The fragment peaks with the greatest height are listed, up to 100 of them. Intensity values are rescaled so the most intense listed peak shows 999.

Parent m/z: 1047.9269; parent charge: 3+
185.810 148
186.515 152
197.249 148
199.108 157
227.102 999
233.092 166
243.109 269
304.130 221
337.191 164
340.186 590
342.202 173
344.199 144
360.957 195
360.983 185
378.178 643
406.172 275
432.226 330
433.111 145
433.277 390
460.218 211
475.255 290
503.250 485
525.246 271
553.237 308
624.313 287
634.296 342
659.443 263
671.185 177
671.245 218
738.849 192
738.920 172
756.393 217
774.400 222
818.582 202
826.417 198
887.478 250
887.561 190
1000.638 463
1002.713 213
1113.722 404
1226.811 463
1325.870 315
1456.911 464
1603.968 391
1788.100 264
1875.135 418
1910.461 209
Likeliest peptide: GGAGYFVPEIYLSALFMVLILLDLITGKK
Match confidence: 99%
Formula: C152H241N31O38S; Matched intensity: 55%; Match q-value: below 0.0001; Source protein: NADH-quinone oxidoreductase subunit N (ndhB, Q8KEB3); Protein positions: 19-47; Precursor neutral mass: 3140.759 Da
Matched peaks: 243.109 [b4] | 340.186 [internal PEI] | 342.202 [internal LLD] | 344.199 [internal MVL] | 378.178 [a5] | 406.172 [b5] | 433.277 [y4] | 503.250 [internal PEIY] | 525.246 [a6] | 553.237 [b6] | 634.296 [b7-H2O] | 659.443 [y6] | 887.561 [y8] | 1000.638 [y9] | 1113.722 [y10] | 1226.811 [y11] | 1325.870 [y12] | 1456.911 [y13] | 1603.968 [y14] | 1788.100 [y16] | 1875.135 [y17]

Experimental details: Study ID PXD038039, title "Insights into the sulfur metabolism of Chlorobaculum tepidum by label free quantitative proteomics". Sample species: Chlorobaculum tepidum TLS. Conditions of this sample: material: whole cell lysate; time: 20 hours post incubation. The protease here was trypsin. MS/MS fragmentation: HCD.